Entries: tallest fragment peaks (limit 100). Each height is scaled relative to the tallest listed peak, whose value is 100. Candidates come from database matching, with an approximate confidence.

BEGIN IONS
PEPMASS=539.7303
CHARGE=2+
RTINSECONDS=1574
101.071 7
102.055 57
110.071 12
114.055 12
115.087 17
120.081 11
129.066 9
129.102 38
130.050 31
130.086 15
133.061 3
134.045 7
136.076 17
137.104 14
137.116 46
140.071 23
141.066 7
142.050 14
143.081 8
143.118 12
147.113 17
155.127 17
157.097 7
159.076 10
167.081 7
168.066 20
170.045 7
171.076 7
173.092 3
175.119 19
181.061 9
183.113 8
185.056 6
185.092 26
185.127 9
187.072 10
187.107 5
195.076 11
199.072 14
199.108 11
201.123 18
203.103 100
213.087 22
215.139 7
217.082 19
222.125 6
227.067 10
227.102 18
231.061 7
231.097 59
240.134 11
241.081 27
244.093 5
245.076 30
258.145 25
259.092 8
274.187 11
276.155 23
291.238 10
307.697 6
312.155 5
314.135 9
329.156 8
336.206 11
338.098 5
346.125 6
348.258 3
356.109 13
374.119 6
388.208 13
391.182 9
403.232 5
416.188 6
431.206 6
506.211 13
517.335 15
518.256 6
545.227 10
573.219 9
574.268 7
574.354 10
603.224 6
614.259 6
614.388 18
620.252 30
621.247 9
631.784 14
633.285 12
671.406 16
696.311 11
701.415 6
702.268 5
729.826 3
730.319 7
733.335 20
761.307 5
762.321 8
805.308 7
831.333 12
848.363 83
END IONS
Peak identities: {"y1 +K": 147.11, "y2 +E": 276.16, "y3 +D": 391.18, "y4 +D": 506.21, "y5 +N": 620.25, "y6 +L": 733.34, "y7 +N(+0.98)": 848.36, "b2 +TE": 231.10, "b3 +N(+0.98)": 346.13, "y1-H2O": 129.10, "y1-NH3": 130.09, "y2-H2O": 258.15, "y5-NH3": 603.22, "y7-NH3": 831.33, "b2-H2O": 213.09, "a2": 203.10, "Imm-E": 102.06}
Proposed peptide: TEN(+0.98)LNDDEK 0.99
Mods: deamidation on N3; Chemical formula: C42H67N11O22; Monoisotopic mass: 1077.4462 Da; Share of listed intensity explained: 37%; Taxon: Homo sapiens; Observed mass: 1077.446 Da; Residues the ladder does not order: T1-E2

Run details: Taxon: Homo sapiens. Formalin-fixed paraffin-embedded tumor tissues from 20 patients with diffuse large B-cell lymphoma were profiled by super-SILAC spike-in proteomics with hybrid label-free quantification to test whether protein expression segregates the cell-of-origin subtypes (ABC vs GCB). Each patient sample was fractionated into six strong anion exchange fractions, and support vector machines were used to select discriminating proteins. Recorded for this sample: material: formalin-fixed paraffin-embedded tumor tissue; clinical group: diffuse large B-cell lymphoma; mixed: patient tumor and super-SILAC cell line standard; extract: tryptic peptides, strong anion exchange fractionation. The digesting enzyme was trypsin. Precursors were fragmented using HCD.